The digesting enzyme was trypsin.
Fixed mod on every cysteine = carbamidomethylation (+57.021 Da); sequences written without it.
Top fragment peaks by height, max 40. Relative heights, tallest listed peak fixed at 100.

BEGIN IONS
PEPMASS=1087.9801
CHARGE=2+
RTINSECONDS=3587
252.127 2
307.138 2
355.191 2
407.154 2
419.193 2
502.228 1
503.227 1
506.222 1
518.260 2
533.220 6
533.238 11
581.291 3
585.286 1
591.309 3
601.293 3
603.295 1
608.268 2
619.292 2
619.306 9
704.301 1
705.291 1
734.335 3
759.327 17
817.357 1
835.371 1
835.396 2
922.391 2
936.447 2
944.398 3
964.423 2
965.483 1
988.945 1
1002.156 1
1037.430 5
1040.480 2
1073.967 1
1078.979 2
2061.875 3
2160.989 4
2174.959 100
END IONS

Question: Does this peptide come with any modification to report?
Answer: The answer is no.

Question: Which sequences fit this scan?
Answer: ISSMTVDTFGVDYPEPEKC 99%

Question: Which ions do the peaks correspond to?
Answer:
- 307.14: y_2
- 407.15: int. SSMT
- 419.19: b_4
- 502.23: b_5-H2O
- 533.24: y_4
- 581.29: int. PEPEK
- 591.31: a_6
- 601.29: b_6-H2O
- 619.31: b_6
- 734.34: b_7
- 759.33: y_6
- 817.36: b_8-H2O
- 835.40: b_8
- 922.39: y_7
- 944.40: y_16++
- 964.42: b_9-H2O
- 1037.43: y_8
- 1078.98: precursor-H2O++
- 2061.88: y_18
- 2174.96: precursor